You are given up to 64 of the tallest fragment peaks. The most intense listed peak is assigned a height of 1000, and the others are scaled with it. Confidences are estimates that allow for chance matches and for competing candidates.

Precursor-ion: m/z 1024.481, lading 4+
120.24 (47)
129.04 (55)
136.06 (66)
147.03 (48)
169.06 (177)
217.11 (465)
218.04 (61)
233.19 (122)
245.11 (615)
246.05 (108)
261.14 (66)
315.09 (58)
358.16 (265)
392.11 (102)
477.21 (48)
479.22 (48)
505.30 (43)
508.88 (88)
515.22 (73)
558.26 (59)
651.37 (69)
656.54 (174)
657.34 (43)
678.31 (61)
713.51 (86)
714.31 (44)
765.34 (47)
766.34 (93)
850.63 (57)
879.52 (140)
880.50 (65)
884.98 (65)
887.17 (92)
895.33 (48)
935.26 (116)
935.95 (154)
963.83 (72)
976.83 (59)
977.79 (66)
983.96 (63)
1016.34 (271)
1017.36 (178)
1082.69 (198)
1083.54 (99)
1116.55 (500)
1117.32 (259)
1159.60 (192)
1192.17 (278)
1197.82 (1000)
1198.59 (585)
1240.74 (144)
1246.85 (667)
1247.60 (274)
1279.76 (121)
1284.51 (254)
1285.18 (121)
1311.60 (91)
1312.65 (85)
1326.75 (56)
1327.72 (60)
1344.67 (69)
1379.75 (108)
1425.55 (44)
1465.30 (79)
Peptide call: IMLFN[Deamidated]ETSDDFEFNADRYLFAENPVVHLDTATSGSK
ID confidence: very low
Alternatives: IMLFNETSDDFEFN[Deamidated]ADRYLFAENPVVHLDTATSGSK [very low]; IMLFNETSDDFEFNADRYLFAENPVVHLDTATSGSK via the M+1 peak [very low]; IMLFNETSDDFEFNADRYLFAEN[Deamidated]PVVHLDTATSGSK [very low]
Neutral mass: 4093.895 Da
Identified fragments for the leading candidate:
ion	m/z
y32+++	1197.82
y33+++	1246.85
b2	245.11
y30+++	1116.55
a2	217.11
y10	1016.34
b3	358.16
y34+++	1284.51
y29+++	1082.69
y31+++	1159.60
y10 iso1	1017.36
y13++	656.54
y33-H2O+++	1240.74
y9	879.52
y8	766.34
y17++	887.17
y13	1311.60
y10++	508.88
y14++	713.51
y13 iso1	1312.65
y7	651.37
immonium Y	136.06
y24+++	884.98
y9 iso1	880.50
y26+++	976.83
y11++	558.26
y1-H2O	129.04
a4	477.21
y1	147.03
y5	479.22
immonium F	120.24
b4	505.30

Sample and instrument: The protein sample was treated with trypsin for digestion. Fragmentation: HCD; instrument: Orbitrap Fusion. MS2 resolution: low (0.5 m/z tolerance).